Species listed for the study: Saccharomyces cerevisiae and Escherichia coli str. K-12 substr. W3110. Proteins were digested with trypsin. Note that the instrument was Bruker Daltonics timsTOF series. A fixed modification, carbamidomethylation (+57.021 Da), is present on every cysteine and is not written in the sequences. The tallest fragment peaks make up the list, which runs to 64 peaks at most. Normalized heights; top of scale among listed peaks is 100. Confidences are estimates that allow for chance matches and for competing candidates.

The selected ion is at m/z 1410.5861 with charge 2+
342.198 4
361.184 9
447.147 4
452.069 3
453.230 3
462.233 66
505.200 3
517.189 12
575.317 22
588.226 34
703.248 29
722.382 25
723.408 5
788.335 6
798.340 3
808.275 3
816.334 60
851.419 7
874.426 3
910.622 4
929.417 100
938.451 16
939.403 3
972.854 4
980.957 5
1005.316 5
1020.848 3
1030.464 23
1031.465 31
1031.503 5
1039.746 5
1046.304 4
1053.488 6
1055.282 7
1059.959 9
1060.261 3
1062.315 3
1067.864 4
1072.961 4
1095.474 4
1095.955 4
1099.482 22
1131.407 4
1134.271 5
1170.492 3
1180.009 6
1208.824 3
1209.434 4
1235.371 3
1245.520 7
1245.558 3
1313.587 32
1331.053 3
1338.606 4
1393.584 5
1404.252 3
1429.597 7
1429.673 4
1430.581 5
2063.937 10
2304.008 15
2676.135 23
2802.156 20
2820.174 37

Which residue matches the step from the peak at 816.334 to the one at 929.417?
Gap: 113.083 | Match: leucine or isoleucine (L/I) | Residue mass: 113.084

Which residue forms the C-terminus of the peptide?
Arginine (R).

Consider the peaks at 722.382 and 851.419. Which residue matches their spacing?
The spacing of 129.037 matches glutamate (E), whose residue mass is 129.043.

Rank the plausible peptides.
[Carbamyl]-TDADAADLITSDCDPYDSEFITGER
Match confidence: fairly high

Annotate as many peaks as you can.
* 361.184 = y3
* 462.233 = y4
* 575.317 = y5
* 722.382 = y6
* 851.419 = y7
* 938.451 = y8
* 1053.488 = y9
* 1313.587 = y11
* 2304.008 = y20
* 1245.520 = y22++
* 2676.135 = y24
* 517.189 = b5
* 588.226 = b6
* 703.248 = b7
* 816.334 = b8
* 929.417 = b9
* 1030.464 = b10
* 798.340 = b8-H2O
* 1099.482 = b11-H2O
* 788.335 = a8
* 2820.174 = precursor

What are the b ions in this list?
b5, b6, b7, b8, b9 and b10.

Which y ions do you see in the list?
y3, y4, y5, y6, y7, y8, y9, y11, y20, y22 and y24.

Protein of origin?
Isocitrate lyase (aceA, P0A9G6, Escherichia coli), residues 233 to 257.